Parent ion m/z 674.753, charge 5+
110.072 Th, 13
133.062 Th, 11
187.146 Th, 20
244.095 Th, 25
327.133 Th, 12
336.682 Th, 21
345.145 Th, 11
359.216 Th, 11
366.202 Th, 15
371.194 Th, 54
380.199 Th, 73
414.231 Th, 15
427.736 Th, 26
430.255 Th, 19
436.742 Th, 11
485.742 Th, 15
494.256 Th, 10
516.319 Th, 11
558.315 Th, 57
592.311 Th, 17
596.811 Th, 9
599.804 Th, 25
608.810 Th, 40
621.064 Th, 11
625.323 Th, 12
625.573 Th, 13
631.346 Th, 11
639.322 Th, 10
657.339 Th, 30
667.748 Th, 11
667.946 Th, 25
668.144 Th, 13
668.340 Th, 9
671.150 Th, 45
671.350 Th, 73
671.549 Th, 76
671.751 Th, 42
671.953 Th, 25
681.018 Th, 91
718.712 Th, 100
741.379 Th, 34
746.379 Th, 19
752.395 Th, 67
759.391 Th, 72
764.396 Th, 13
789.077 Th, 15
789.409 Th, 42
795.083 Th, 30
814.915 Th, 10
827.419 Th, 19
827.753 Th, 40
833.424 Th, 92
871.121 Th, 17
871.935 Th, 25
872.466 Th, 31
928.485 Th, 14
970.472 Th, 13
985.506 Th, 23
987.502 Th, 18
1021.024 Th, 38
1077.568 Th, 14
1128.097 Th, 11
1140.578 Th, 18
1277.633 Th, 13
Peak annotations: {"y_4": 516.319, "y_5": 631.346, "y_6": 746.379, "y_8": 970.472, "y_8(2+)": 485.742, "y_10": 1140.578, "y_11": 1277.633, "y_11(2+)": 639.322, "y_13(2+)": 764.396, "y_14(2+)": 814.915, "y_15(2+)": 871.935, "y_16(2+)": 928.485, "y_17(2+)": 985.506, "y_17(3+)": 657.339, "y_18(2+)": 1021.024, "y_18(3+)": 681.018, "y_19(2+)": 1077.568, "y_19(3+)": 718.712, "y_20(2+)": 1128.097, "y_20(3+)": 752.395, "y_21(3+)": 795.083, "y_22(3+)": 833.424, "y_23(3+)": 871.121, "b_1": 359.216, "b_2": 430.255, "b_3": 558.315, "b_5": 759.391, "b_6": 872.466, "b_7": 987.502, "b_5-H2O": 741.379, "precursor-H2O(5+)": 671.150, "precursor-NH3(5+)": 671.350, "internal-DQ": 244.095, "internal-DQT-H2O": 327.133, "internal-DQT": 345.145, "imm. H": 110.072, "precursor-NH3(5+)+i": 671.549, "precursor-NH3(5+)+2i": 671.751, "precursor-NH3(5+)+3i": 671.953}
Suggested sequence: [TMT6plex]-EAQNSLDQTLANLNTHLHGLSHDDVIER (very high)
Mods: a TMT 6/10/11-plex tag on the N-terminus | Elemental formula: C139[13C]4H230N43[15N]O50 | Calculated mass: 3368.6912 Da | Intensity explained: 69% | Backbone bonds with an ion: 20 of 27 | Precursor neutral mass: 3368.729 Da

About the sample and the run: Cleavage enzyme: trypsin. Fragmentation | HCD.